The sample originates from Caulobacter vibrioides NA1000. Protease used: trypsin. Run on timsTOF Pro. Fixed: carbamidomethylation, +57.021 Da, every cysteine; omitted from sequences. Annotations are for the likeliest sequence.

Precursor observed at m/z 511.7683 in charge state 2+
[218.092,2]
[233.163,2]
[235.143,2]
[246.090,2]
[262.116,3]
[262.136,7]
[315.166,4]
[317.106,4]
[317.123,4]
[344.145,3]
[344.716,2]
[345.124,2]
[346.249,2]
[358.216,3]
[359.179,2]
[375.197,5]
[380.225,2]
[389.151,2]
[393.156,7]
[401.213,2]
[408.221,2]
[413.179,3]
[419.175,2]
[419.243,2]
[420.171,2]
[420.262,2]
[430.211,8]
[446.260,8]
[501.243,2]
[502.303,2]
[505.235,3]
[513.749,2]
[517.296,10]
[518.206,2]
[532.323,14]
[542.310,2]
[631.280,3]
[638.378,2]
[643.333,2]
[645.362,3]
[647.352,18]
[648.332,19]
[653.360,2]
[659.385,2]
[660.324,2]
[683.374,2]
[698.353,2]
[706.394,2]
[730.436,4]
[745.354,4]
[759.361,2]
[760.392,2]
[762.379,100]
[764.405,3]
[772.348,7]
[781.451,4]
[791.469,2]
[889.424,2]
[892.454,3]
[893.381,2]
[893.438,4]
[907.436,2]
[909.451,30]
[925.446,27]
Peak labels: y2+ +DK (262.136); y4+ +LA (446.260); y5+ +A (517.296); y6+ +M (648.332); y7+ +N (762.379); y8+ +F (909.451); b3+ +IFN (375.197); y3-H2O+ (315.166); y7-NH3+ (745.354); a2+ (233.163); NM internal (246.090); FN internal (262.116); FNM internal (393.156); NMAL internal (430.211)
Peptide: IFNMALADK
ID confidence: 0.99
PTMs: none
Error: -4.5 ppm
Bond coverage: 6 of 8
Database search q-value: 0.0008
Organism: Caulobacter vibrioides
Neutral mass: 1021.522 Da
Cleavage: one end was not made by the enzyme
Order not shown by the fragments: L6-A7, D8-K9